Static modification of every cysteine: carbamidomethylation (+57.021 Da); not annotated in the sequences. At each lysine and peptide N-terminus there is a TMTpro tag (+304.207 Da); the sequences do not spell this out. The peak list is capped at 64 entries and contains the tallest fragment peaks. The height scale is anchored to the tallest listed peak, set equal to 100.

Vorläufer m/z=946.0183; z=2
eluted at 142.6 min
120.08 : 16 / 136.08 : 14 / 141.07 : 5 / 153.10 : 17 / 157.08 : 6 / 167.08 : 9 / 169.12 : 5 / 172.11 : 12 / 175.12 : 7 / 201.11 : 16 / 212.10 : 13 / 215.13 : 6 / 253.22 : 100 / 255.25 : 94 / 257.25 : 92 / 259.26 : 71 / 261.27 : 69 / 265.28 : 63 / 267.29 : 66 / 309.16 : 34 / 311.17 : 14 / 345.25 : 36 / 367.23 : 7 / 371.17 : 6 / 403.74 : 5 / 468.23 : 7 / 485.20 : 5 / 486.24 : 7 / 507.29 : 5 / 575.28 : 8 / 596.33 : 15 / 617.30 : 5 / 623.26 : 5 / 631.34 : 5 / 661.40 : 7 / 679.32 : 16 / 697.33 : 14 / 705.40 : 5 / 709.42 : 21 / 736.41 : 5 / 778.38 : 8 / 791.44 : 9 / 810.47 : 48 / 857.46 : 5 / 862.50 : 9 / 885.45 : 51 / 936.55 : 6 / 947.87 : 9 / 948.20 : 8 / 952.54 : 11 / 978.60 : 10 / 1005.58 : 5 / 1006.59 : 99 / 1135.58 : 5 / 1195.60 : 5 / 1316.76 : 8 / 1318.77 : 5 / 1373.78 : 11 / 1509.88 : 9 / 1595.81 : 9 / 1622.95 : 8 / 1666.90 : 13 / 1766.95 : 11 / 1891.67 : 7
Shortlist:
  AGYITPVPGGVGPMTVA - 0.70
Ions assigned: 1006.59 b7; 885.45 y10; 810.47 b5; 709.42 b4; 596.33 b3; 136.08 immonium Y; 311.17 int VPGG; 212.10 int PGG; 1373.78 b12; 978.60 a7; 1316.76 b11; 575.28 y6; 507.29 int PVPGGV

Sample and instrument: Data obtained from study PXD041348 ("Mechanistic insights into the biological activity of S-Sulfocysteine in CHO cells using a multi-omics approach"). Organism(s): Cricetulus griseus. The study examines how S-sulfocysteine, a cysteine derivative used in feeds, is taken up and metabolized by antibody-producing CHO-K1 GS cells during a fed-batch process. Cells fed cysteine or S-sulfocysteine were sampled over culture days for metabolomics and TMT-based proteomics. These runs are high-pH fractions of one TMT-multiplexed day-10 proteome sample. Experimental condition: run type: fraction series; strain: CHO-K1 GS; material: cells; extract: tryptic peptides, high pH reversed-phase fraction; fraction: fraction 3. Proteins were subjected to digestion with trypsin. Run on timsTOF Pro.